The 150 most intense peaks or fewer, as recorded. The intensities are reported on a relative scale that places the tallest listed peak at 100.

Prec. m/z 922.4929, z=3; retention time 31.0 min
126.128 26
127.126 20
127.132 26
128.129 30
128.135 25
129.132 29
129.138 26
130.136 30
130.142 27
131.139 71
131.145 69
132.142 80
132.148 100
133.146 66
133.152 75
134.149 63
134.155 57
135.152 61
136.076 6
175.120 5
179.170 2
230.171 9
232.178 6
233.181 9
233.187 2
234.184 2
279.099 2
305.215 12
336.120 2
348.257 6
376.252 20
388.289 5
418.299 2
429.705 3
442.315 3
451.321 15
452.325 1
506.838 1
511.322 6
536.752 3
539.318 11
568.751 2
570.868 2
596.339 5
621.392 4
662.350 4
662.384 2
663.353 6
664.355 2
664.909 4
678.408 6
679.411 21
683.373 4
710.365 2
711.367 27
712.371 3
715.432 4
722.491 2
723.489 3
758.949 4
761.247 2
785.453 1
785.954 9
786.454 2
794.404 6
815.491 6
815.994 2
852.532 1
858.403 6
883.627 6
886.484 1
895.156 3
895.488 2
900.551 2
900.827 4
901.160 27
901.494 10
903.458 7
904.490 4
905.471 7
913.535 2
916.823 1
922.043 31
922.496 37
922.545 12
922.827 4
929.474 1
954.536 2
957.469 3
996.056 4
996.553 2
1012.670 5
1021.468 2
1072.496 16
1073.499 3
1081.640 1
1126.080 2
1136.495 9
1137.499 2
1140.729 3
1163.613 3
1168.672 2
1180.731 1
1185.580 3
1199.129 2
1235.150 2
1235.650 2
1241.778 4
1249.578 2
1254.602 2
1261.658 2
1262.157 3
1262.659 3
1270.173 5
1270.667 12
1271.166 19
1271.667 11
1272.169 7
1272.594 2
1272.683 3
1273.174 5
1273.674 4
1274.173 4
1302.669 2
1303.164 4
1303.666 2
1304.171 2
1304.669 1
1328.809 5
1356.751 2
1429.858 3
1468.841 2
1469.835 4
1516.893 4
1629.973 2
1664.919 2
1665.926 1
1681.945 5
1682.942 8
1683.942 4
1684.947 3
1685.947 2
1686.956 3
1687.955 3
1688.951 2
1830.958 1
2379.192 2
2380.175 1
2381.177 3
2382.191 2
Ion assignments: [(451.321, "y1 +K[TMTpro]"), (883.627, "y2 +K[TMTpro]"), (442.315, "y2++"), (1012.670, "y3 +E"), (506.838, "y3++"), (1140.729, "y4 +Q"), (570.868, "y4++"), (1241.778, "y5 +T"), (621.392, "y5++"), (1328.809, "y6 +S"), (664.909, "y6++"), (1429.858, "y7 +T"), (715.432, "y7++"), (1516.893, "y8 +S"), (758.949, "y8++"), (1629.973, "y9 +L"), (815.491, "y9++"), (954.536, "y11++ +YD"), (376.252, "b1 +[TMTpro]-A"), (539.318, "b2 +Y"), (596.339, "b3 +G"), (711.367, "b4 +D"), (858.403, "b5 +M[Oxidation]"), (1021.468, "b6 +Y"), (1136.495, "b7 +D"), (1249.578, "b8 +L"), (794.404, "b5-CH4SO"), (957.469, "b6-CH4SO"), (1072.496, "b7-CH4SO"), (1185.580, "b8-CH4SO"), (348.257, "a1"), (511.322, "a2"), (683.373, "a4"), (901.160, "prec-CH4SO+++"), (922.496, "prec+++"), (336.120, "internal YGD"), (136.076, "imm(Y)"), (305.215, "intact tag"), (126.128, "reporter ion"), (127.126, "reporter ion"), (127.132, "reporter ion"), (128.129, "reporter ion"), (128.135, "reporter ion"), (129.132, "reporter ion"), (129.138, "reporter ion"), (130.136, "reporter ion"), (130.142, "reporter ion"), (131.139, "reporter ion"), (131.145, "reporter ion"), (132.142, "reporter ion"), (132.148, "reporter ion"), (133.146, "reporter ion"), (133.152, "reporter ion"), (134.149, "reporter ion"), (134.155, "reporter ion"), (135.152, "reporter ion"), (452.325, "y1 iso1"), (712.371, "b4 iso1"), (815.994, "y9++ iso1"), (901.494, "prec-CH4SO+++ iso1"), (922.827, "prec+++ iso1"), (1073.499, "b7-CH4SO iso1"), (1137.499, "b7 iso1")]
Candidates:
1. [TMTpro]-AYGDM[Oxidation]YDLSTSTQEK[TMTpro]K[TMTpro] (99%)
Chemical formula: C102[13C]21H196N22[15N]6O40S
Calculated mass: 2764.4411 Da
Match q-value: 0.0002
Source protein: Regulator of microtubule dynamics protein 2 (Rmdn2, Q8BSE0)
Residues: 223-238
Organism: Mus musculus
Observed mass: 2764.457 Da
Order taken from the database: none

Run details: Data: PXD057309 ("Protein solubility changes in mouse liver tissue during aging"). Taxon: Mus musculus. Experimental condition: run type: fraction series; material: liver; fraction: 40. For digestion, trypsin was used. Fragment spectra were generated by HCD and measured on Orbitrap Exploris 480.